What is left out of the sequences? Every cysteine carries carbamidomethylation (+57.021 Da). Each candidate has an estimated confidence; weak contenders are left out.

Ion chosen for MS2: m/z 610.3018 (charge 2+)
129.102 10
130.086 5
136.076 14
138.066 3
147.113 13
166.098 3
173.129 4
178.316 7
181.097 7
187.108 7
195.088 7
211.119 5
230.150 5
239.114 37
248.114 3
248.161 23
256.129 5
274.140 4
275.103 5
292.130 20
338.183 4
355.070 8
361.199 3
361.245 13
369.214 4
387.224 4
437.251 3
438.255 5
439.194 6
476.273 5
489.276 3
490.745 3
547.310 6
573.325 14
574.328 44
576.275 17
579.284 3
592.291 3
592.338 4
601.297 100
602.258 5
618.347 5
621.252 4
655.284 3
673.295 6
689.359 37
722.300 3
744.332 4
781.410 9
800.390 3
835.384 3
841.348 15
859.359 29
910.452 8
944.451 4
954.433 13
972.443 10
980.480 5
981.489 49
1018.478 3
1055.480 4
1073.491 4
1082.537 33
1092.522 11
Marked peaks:
601.297  parent-H2O++
981.489  y9
239.114  b2
1082.537  y10
859.359  b8
248.161  y2
841.348  b8-H2O
136.076  Imm-Y
954.433  b9-H2O
361.245  y3
147.113  y1
129.102  y1-H2O
972.443  b9
781.410  y7
910.452  y8
547.310  y5
673.295  b6
439.194  b4
618.347  y6
230.150  y2-H2O
211.119  a2
130.086  y1-NH3
602.258  b5
476.273  y4
1073.491  b10
1055.480  b10-H2O
744.332  b7
944.451  a9
655.284  b6-H2O
Candidates: {"HTAEYAAN[Deamidated]ITK": 0.99}
Theoretical neutral mass: 1218.5881 Da | Mass error: +0.8 ppm | Matched intensity: 63% | Cleavages seen: 10 of 10 | Taxon: Homo sapiens

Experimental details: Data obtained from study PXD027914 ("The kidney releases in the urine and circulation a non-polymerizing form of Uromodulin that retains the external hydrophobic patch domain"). Organism(s): Homo sapiens. Sample conditions: method: Orbitrap Fusion Lumos, trypsin digest, EThcD. Cleaved with trypsin. Fragment ions were generated by HCD.